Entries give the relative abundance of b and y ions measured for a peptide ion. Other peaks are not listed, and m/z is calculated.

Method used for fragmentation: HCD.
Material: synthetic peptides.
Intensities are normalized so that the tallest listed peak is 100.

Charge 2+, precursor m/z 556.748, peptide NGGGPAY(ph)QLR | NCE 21
(172.072, 24) (b2);
(175.119, 15) (y1);
(229.093, 21) (b3);
(286.115, 50) (b4);
(288.203, 8) (y2);
(414.194, 100) (y6++);
(416.262, 20) (y3);
(442.705, 53) (y7++);
(454.204, 2) (b6);
(471.216, 60) (y8++);
(499.726, 68) (y9++);
(659.291, 35) (y4);
(697.234, 5) (b7);
(730.328, 10) (y5);
(827.381, 89) (y6);
(884.403, 41) (y7);
(938.377, 7) (b9);
(941.424, 24) (y8)

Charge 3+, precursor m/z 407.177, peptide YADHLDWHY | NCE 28
(182.081, 8) (y1);
(235.108, 4) (b2);
(244.100, 2) (b4++);
(319.140, 22) (y2);
(435.698, 52) (y6++);
(487.194, 5) (b4);
(493.212, 29) (y7++);
(505.219, 22) (y3);
(519.725, 21) (b8++);
(528.730, 100) (y8++);
(620.246, 20) (y4);
(715.305, 4) (b6);
(733.330, 22) (y5);
(870.389, 4) (y6)

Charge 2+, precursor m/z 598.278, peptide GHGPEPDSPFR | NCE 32
(175.119, 7) (y1);
(195.088, 100) (b2);
(252.109, 31) (b3);
(359.680, 1) (y6++);
(419.240, 5) (y3);
(478.204, 8) (b5);
(501.238, 2) (y9++);
(506.272, 50) (y4);
(569.767, 14) (y10++);
(621.299, 2) (y5);
(690.284, 5) (b7);
(718.352, 37) (y6);
(777.316, 1) (b8);
(847.394, 3) (y7);
(944.447, 35) (y8);
(1001.469, 93) (y9)

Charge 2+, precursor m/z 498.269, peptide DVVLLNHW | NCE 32
(205.097, 8) (y1);
(215.103, 100) (b2);
(314.171, 37) (b3);
(341.687, 2) (y5++);
(342.156, 67) (y2);
(427.255, 4) (b4);
(456.199, 36) (y3);
(569.283, 49) (y4);
(682.367, 73) (y5);
(781.436, 58) (y6)

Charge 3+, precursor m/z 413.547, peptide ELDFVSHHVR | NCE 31
(175.119, 46) (y1);
(206.127, 4) (y3++);
(243.134, 3) (b2);
(274.187, 21) (y2);
(274.656, 52) (y4++);
(318.172, 87) (y5++);
(367.706, 77) (y6++);
(411.246, 67) (y3);
(441.241, 45) (y7++);
(498.754, 70) (y8++);
(548.305, 33) (y4);
(555.296, 5) (y9++);
(635.337, 100) (y5);
(734.406, 27) (y6);
(881.474, 2) (y7)

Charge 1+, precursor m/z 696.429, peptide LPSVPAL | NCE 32
(203.139, 4) (y2);
(211.144, 15) (b2);
(298.176, 39) (b3);
(300.192, 100) (y3);
(397.245, 28) (b4);
(399.260, 7) (y4);
(494.297, 1) (b5);
(565.334, 3) (b6);
(583.345, 6) (y6)

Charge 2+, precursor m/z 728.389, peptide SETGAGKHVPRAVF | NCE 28
(217.082, 9) (b2);
(318.130, 3) (b3);
(375.151, 4) (b4);
(446.188, 11) (b5);
(477.288, 5) (y8++);
(503.210, 5) (b6);
(505.798, 16) (y9++);
(541.317, 8) (y10++);
(560.797, 11) (b11++);
(569.828, 20) (y11++);
(589.346, 100) (y5);
(596.315, 17) (b12++);
(620.352, 87) (y12++);
(631.305, 16) (b7);
(645.849, 92) (b13++);
(684.873, 4) (y13++);
(688.414, 35) (y6);
(768.363, 9) (b8);
(825.473, 76) (y7);
(867.432, 58) (b9);
(953.568, 8) (y8);
(1010.589, 18) (y9);
(1081.626, 5) (y10);
(1138.648, 4) (y11);
(1239.696, 8) (y12)